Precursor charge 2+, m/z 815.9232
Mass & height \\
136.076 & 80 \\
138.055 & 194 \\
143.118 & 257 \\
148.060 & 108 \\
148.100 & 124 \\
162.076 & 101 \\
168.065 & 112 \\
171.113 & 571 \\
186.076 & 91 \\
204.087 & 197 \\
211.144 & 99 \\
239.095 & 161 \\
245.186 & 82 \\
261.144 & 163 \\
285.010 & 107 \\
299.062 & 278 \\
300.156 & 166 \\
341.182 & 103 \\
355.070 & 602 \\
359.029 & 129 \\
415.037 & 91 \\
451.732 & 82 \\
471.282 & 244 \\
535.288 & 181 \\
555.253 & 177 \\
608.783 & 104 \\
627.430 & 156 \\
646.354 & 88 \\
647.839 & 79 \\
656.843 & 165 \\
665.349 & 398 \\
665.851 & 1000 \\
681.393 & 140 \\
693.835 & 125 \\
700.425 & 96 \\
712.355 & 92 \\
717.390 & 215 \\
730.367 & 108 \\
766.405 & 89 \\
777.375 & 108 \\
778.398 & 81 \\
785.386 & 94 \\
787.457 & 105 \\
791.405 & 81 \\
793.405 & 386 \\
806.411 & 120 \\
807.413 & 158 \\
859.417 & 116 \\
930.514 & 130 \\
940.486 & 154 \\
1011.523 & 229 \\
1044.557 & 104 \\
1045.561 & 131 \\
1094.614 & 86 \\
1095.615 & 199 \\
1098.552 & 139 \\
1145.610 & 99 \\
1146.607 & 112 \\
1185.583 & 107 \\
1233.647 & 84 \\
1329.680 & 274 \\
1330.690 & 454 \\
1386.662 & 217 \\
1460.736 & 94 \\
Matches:
1. AVPRTESAQASSSGGLL - 90%
Formula: C67H115N21O26; Monoisotopic mass: 1629.8322 Da; Mass error: -0.2 ppm; Bonds covered: 6 of 16; Source protein: Alpha-MPP (LOC112280315, A9SG19); Position in protein: 32-48; Protein's organism: Physcomitrium patens; Neutral mass: 1629.832 Da; Residues whose order the peaks leave open: A1-V2, P3-Q9, S13-G15
Identified fragments: 143.118 a2, 171.113 b2, 245.186 y2, 693.835 b15++, 807.413 precursor-NH3++, 940.486 b9, 1011.523 b10, 1098.552 b11, 1185.583 b12, 1386.662 b15, 1460.736 y15
Apparently also in the isolation window: VAEPSTNTETKPLLE, charge 2, m/z 814.92; its peaks: 148.060 y1, 261.144 y2, 300.156 b3, 471.282 y4, 700.425 y6, 930.514 y8, 1044.557 y9, 1145.610 y10

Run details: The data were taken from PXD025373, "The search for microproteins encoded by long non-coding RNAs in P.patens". Sample from Physcomitrium patens. Peptidomic mass spectrometry of the moss Physcomitrella patens was used to validate translation of small open reading frames predicted in long non-coding RNAs. Conditions of this sample: material: gametophore; extract: endogenous peptides. No protease was used to prepare these peptides. Spectra were acquired by HCD fragmentation; the instrument was Q Exactive HF.